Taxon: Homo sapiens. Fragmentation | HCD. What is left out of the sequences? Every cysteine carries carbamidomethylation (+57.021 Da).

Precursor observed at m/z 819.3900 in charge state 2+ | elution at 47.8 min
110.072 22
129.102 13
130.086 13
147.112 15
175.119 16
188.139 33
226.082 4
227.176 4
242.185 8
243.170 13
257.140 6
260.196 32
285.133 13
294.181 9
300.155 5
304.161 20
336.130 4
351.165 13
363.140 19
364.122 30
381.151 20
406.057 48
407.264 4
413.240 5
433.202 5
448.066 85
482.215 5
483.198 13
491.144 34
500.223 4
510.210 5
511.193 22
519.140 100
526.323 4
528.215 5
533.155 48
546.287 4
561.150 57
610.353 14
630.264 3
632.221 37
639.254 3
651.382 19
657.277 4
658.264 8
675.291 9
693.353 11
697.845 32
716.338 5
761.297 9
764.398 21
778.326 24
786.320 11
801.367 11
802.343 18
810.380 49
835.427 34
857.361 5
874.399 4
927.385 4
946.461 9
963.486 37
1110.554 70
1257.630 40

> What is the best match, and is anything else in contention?
QDHFFQAAFLEER (prob. 0.99)

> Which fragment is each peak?
1110.554 → y9
810.380 → p-H2O++
1257.630 → y10
963.486 → y8
835.427 → y7
697.845 → y11++
364.122 → b3-NH3
511.193 → b4-NH3
110.072 → Imm-H
764.398 → y6
304.161 → y2
381.151 → b3
363.140 → b3-H2O
175.119 → y1
285.133 → HF internal
786.320 → b6-NH3
693.353 → y5
675.291 → b5
946.461 → y8-NH3
658.264 → b5-NH3
257.140 → HF-CO internal
857.361 → b7-NH3
528.215 → b4
510.210 → b4-H2O
433.202 → y3
546.287 → y4
500.223 → a4
226.082 → b2-H2O
657.277 → b5-H2O

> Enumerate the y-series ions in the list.
y1, y2, y3, y4, y5, y6, y7, y8, y9, y10 and y11.

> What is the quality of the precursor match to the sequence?
The deviation from the calculated m/z of 819.3890 is +1.2 ppm.